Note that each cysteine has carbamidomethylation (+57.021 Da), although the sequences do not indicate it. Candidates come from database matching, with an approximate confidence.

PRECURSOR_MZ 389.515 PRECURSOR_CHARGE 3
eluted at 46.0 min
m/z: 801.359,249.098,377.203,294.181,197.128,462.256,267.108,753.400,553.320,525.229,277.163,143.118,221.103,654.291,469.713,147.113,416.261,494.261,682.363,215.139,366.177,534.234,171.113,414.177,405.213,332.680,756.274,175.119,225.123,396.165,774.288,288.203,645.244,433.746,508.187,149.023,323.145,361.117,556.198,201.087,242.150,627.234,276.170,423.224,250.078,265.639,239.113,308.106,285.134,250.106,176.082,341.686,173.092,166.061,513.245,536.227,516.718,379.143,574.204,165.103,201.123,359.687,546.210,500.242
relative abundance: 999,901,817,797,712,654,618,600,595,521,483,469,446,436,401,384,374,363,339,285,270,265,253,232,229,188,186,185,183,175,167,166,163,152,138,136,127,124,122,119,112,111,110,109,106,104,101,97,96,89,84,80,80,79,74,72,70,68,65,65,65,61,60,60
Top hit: VEHFCAEFK (99%)
Bond coverage: 8 of 8
Protein match: Heat shock protein 105 kDa (HSPH1, Q92598)
Location: 241-249
Species: Homo sapiens
Peak labels: 147.113 y1; 201.123 a2; 276.170 y2-H2O; 294.181 y2; 361.117 internal CAE; 366.177 b3; 379.143 internal FCA; 396.165 internal EHF-H2O; 405.213 y3-H2O; 414.177 internal EHF; 423.224 y3; 469.713 y7^2+; 494.261 y4; 508.187 internal FCAE; 513.245 b4; 525.229 y8-H2O^2+; 534.234 y8^2+; 574.204 internal EHFC; 654.291 y5; 801.359 y6

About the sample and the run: The sample is from Homo sapiens. Conditions of this sample: strain: NB4; material: cells; medium: RPMI-1640; method: label-free nanoLC-MS/MS, Q Exactive, Top10 HCD. MS2 fragmentation method: HCD.